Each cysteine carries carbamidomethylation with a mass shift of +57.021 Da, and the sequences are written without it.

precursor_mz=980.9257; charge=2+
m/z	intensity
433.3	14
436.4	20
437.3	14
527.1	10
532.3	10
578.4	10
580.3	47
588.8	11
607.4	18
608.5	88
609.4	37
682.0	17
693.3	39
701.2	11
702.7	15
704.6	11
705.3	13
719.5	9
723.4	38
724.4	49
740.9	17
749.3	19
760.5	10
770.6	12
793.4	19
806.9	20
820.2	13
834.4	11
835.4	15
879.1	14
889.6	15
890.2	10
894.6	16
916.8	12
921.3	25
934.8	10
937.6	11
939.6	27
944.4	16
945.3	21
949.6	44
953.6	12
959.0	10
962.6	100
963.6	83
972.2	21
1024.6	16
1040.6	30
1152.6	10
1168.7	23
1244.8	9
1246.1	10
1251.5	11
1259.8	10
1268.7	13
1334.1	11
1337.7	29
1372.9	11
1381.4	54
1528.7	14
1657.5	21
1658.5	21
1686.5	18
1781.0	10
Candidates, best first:
  [Gln->pyro-Glu]-QM[Oxidation]SFDGGAGASM[Oxidation]IIFEER [near certain]
Formula: C83H125N21O30S2; Mass error: +1.3 ppm; Share of listed intensity explained: 33%; Bonds covered: 7 of 17; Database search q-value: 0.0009; From protein: Crh-like protein (HYQ45_018000, A0A8I3AGQ5); Protein positions: 74-91; Taxon: Verticillium longisporum; Precursor neutral mass: 1959.837 Da; Order not fixed by the main ion series: Q1-D5, G6-A8, G9-A10, M12-I13, E16-R18
Fragment matches:
433.3	14	y3
436.4	20	none
437.3	14	none
527.1	10	none
532.3	10	none
578.4	10	none
580.3	47	y4
588.8	11	none
607.4	18	none
608.5	88	b5
609.4	37	b5 isotope
682.0	17	none
693.3	39	y5
701.2	11	none
702.7	15	none
704.6	11	none
705.3	13	b7-NH3
719.5	9	none
723.4	38	none
724.4	49	none
740.9	17	none
749.3	19	none
760.5	10	none
770.6	12	none
793.4	19	b8
806.9	20	none
820.2	13	none
834.4	11	none
835.4	15	none
879.1	14	none
889.6	15	none
890.2	10	none
894.6	16	none
916.8	12	none
921.3	25	b10
934.8	10	none
937.6	11	none
939.6	27	none
944.4	16	none
945.3	21	none
949.6	44	none
953.6	12	y7
959.0	10	none
962.6	100	none
963.6	83	none
972.2	21	p-H2O^2+
1024.6	16	none
1040.6	30	y8
1152.6	10	none
1168.7	23	y10
1244.8	9	none
1246.1	10	none
1251.5	11	b13-NH3
1259.8	10	none
1268.7	13	b13
1334.1	11	none
1337.7	29	none
1372.9	11	none
1381.4	54	b14
1528.7	14	b15
1657.5	21	none
1658.5	21	none
1686.5	18	none
1781.0	10	none

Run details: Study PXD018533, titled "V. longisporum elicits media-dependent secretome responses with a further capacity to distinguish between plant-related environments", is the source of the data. Organism: Verticillium longisporum. Conditions of this sample: strain: Vl43; material: culture supernatant (exoproteome); medium: simulated xylem medium; time: 4 days in test medium after 4 days pre-culture. Cleavage enzyme: trypsin. Spectra from LTQ Orbitrap Velos, fragmentation method CID. MS2 resolution: low (0.5 m/z tolerance).